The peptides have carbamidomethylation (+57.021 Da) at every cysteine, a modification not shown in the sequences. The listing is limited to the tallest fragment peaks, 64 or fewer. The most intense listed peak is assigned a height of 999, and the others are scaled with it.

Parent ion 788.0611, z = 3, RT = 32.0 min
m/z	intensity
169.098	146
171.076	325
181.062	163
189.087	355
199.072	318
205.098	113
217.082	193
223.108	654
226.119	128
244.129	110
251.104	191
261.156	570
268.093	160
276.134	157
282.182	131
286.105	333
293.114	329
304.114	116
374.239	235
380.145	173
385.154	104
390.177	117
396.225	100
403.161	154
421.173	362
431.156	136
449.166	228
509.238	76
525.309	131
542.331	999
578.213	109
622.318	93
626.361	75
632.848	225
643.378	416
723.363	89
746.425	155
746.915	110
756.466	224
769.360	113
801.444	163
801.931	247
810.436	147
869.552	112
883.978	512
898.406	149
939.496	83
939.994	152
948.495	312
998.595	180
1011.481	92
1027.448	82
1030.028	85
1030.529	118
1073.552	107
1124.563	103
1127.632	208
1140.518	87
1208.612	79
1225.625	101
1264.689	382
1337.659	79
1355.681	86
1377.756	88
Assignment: ESSYEFQNIHEEILTPALNK
How sure: near certain
Next best: none found
Formula: C105H160N26O36; Monoisotopic mass: 2361.1489 Da; Bonds covered: 15 of 19; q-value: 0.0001; Order not shown by the fragments: E1-S2, Q7-N8, P16-A17, N19-K20
Marked peaks: 169.098 = internal PA | 189.087 = a2 | 199.072 = b2-H2O | 217.082 = b2 | 223.108 = internal SY-CO | 244.129 = y2-NH3 | 251.104 = internal SY | 261.156 = y2 | 276.134 = internal FQ | 282.182 = internal PAL | 286.105 = b3-H2O | 293.114 = internal YE | 304.114 = b3 | 374.239 = y3 | 380.145 = internal SYE | 390.177 = internal FQN | 396.225 = internal PALN | 449.166 = b4-H2O | 509.238 = internal IHEE | 525.309 = y5-NH3 | 542.331 = y5 | 578.213 = b5-H2O | 632.848 = y11^2 | 643.378 = y6 | 756.466 = y7 | 801.444 = y14-H2O^2 | 801.931 = y14-NH3^2 | 810.436 = y14^2 | 869.552 = y8 | 883.978 = y15^2 | 939.496 = y16-H2O^2 | 939.994 = y16-NH3^2 | 948.495 = y16^2 | 998.595 = y9 | 1030.028 = y17^2 | 1030.529 = y17^2+i | 1073.552 = y18^2 | 1127.632 = y10 | 1264.689 = y11 | 1377.756 = y12

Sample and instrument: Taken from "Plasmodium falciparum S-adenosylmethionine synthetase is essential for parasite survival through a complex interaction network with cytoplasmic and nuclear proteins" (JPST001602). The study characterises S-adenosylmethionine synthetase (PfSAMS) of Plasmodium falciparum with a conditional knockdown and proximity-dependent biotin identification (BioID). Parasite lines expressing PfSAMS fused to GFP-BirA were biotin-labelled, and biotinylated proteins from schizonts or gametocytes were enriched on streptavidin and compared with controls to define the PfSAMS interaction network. Conditions of this sample: organism: Plasmodium falciparum; strain: NF54; extract: streptavidin pull-down of biotinylated proteins; method: nanoLC-MS/MS Orbitrap Exploris 480 DDA positive mode. Cleaved with trypsin. Which fragmentation method? HCD.